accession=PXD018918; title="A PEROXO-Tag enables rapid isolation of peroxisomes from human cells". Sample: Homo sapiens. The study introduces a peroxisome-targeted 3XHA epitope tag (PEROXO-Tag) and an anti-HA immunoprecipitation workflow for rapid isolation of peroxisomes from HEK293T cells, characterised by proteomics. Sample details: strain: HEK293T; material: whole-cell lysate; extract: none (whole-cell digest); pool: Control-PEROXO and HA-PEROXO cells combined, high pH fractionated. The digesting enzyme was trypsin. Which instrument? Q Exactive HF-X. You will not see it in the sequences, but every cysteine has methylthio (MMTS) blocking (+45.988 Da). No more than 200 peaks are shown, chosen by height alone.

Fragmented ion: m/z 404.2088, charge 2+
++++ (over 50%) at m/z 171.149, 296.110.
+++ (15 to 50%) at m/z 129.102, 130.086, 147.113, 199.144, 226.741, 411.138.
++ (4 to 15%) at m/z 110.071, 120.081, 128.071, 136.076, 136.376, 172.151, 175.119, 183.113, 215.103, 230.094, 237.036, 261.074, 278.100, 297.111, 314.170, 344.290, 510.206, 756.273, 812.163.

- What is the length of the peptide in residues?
  7 residues.

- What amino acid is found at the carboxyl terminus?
  That is lysine (K).

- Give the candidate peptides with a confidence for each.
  {"VVVVDCK": "99%"}

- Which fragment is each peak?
  129.102: y1-H2O | 130.086: y1-NH3 | 147.113: y1 | 171.149: a2 | 172.151: a2 isotope | 199.144: b2 | 215.103: internal VD | 278.100: y2-H2O | 296.110: y2 | 297.111: y2 isotope | 314.170: internal VVD | 411.138: y3 | 510.206: y4

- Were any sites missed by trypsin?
  None present.

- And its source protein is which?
  Mitochondrial import inner membrane translocase subunit TIM50 (TIMM50, Q3ZCQ8), residues 244 to 250.